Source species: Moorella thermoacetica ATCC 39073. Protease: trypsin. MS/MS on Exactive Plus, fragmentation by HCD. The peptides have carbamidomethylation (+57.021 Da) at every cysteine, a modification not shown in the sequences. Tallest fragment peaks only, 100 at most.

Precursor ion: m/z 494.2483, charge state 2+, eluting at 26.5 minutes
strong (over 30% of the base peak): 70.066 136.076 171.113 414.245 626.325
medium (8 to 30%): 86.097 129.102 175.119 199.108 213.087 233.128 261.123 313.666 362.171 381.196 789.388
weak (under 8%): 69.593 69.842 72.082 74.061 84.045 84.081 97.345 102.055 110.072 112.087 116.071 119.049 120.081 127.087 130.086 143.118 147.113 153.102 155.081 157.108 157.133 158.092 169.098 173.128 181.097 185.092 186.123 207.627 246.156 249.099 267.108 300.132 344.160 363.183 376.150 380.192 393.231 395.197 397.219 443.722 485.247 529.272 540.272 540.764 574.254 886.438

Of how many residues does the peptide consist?
Peptide length = 9 residues.

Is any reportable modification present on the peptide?
No, there is none to report.

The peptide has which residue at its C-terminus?
Arginine (R).

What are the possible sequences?
TPYPDPAAR (confidence 99%)

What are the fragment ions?
175.119 y1 | 246.156 y2 | 414.245 y4 | 207.627 y4++ | 529.272 y5 | 626.325 y6 | 313.666 y6++ | 789.388 y7 | 395.197 y7++ | 886.438 y8 | 443.722 y8++ | 199.108 b2 | 362.171 b3 | 574.254 b5 | 157.108 y1-H2O | 158.092 y1-NH3 | 397.219 y4-NH3 | 181.097 b2-H2O | 344.160 b3-H2O | 74.061 a1 | 171.113 a2 | 485.247 p-H2O++ | 169.098 internal-PA | 185.092 internal-PD-CO | 213.087 internal-PD | 233.128 internal-PY-CO | 261.123 internal-PY | 376.150 internal-YPD | 70.066 imm. P | 112.087 imm. R-NH3 | 136.076 imm. Y

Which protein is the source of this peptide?
Xylulose kinase (xylB, Q2RGW8), residues 356 to 364.

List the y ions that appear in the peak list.
y1, y2, y4, y5, y6, y7 and y8.

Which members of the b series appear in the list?
b2, b3 and b5.